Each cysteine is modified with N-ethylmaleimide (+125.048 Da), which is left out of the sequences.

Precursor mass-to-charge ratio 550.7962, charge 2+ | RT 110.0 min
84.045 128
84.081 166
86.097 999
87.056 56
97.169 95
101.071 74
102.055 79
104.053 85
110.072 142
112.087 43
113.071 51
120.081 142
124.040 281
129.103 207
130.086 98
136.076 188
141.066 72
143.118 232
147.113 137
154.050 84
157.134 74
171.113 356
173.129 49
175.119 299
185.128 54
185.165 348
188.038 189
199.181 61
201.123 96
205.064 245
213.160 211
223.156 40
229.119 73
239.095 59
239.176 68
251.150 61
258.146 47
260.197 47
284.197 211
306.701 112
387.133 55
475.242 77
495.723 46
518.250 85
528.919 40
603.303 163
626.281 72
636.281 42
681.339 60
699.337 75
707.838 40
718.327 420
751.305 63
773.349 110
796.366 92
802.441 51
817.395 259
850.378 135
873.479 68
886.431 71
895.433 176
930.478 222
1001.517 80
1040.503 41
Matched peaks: y1 +R (175.119), y3 +WN (475.242), y4 +Q (603.303), y5 +D (718.327), y6 +V (817.395), y7 +L (930.478), y8 +A (1001.517), b2 +VA (171.113), b3 +L (284.197), a2 (143.118), imm(Q-NH3) (84.045), imm(L/I) (86.097), imm(N) (87.056), imm(Q) (101.071), imm(R-NH3) (112.087)
Sequences that fit: {"VALVDQWNR": "99%"}
PTMs: none
Observed mass: 1099.578 Da

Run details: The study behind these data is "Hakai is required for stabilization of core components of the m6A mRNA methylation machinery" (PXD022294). The sample originates from Drosophila melanogaster. The sample: strain: S2R+; material: cells; genotype: control knockdown (lacZ dsRNA). Enzyme used for proteolysis: trypsin. The peptide ions were fragmented by HCD; the mass spectrometer was Q Exactive Plus.